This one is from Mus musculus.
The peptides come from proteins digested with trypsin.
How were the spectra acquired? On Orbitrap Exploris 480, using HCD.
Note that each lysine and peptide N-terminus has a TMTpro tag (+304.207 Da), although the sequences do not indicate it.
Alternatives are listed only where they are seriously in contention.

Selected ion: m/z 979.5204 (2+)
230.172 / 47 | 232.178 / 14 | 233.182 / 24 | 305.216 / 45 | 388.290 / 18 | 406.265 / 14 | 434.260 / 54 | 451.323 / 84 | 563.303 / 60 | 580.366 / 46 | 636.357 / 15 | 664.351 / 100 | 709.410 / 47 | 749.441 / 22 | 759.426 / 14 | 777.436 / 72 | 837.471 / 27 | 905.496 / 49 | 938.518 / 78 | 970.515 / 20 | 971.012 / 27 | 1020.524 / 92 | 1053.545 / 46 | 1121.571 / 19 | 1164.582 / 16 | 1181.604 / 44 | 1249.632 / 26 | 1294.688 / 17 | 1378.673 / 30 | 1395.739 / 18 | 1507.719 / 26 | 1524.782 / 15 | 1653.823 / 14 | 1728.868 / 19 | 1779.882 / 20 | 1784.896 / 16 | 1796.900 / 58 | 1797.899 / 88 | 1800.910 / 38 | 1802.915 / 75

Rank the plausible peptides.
{"EETIQDTQEEK": "99%"}

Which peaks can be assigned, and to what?
* 664.351 = b3
* 1020.524 = b6
* 451.323 = y1
* 938.518 = y5
* 777.436 = b4
* 563.303 = b2
* 434.260 = b1
* 905.496 = b5
* 709.410 = y3
* 580.366 = y2
* 1053.545 = y6
* 305.216 = cleaved tag
* 1181.604 = y7
* 1378.673 = b9
* 971.012 = prec-NH3(2+)
* 837.471 = y4
* 1507.719 = b10
* 1249.632 = b8
* 749.441 = a4
* 970.515 = prec-H2O(2+)
* 1121.571 = b7
* 1395.739 = y9
* 1294.688 = y8
* 1164.582 = y7-NH3
* 1524.782 = y10
* 636.357 = a3
* 406.265 = a1
* 759.426 = b4-H2O

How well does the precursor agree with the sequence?
With a calculated m/z of 979.5141, the error comes to +6.4 ppm.

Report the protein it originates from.
Band 4.1-like protein 2 (Epb41l2, O70318), residues 167 to 177.

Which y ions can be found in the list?
y1, y2, y3, y4, y5, y6, y7, y8, y9 and y10.